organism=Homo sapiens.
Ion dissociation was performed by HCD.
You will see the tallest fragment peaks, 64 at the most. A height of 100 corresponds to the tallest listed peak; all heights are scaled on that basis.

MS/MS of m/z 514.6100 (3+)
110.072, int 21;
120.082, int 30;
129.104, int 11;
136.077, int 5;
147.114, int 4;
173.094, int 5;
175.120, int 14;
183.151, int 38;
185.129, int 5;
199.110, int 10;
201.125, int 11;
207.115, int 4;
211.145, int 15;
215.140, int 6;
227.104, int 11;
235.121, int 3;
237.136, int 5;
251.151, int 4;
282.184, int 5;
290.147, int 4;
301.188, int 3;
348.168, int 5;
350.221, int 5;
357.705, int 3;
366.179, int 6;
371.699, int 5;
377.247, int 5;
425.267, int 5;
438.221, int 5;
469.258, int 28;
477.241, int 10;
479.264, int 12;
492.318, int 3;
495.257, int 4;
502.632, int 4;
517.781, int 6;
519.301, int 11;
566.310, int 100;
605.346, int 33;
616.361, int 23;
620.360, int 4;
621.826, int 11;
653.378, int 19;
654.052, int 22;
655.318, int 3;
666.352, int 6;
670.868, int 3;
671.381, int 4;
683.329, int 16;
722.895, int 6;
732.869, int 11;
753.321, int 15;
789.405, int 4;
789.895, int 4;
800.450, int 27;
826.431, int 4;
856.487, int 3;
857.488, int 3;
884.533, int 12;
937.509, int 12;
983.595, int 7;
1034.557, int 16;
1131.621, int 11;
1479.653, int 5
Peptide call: PLAEPPHFVEHIR (0.90)
Mods: none
Chemical formula: C72H108N20O18
Monoisotopic mass: 1540.8150 Da
Precursor mass error: -4.5 ppm
Bond coverage: 10 of 12
From protein: Protein N-terminal asparagine amidohydrolase (NTAN1, Q96AB6)
Protein's organism: Homo sapiens
Observed mass: 1540.808 Da
Fragment annotation:
- y1, 175.120
- y3, 425.267
- y5, 653.378
- y6, 800.450
- y7, 937.509
- y7^2+, 469.258
- y8, 1034.557
- y8^2+, 517.781
- y9, 1131.621
- y9^2+, 566.310
- y11^2+, 666.352
- y12^2+, 722.895
- b2, 211.145
- b3, 282.184
- b7^2+, 371.699
- y10-H2O^2+, 621.826
- a2, 183.151
- int LA, 185.129
- int EP-CO, 199.110
- int EP, 227.104
- int PH, 235.121
- int HI, 251.151
- int VEH-H2O, 348.168
- int VEH, 366.179
- int VEHI, 479.264
- imm(H), 110.072
- imm(F), 120.082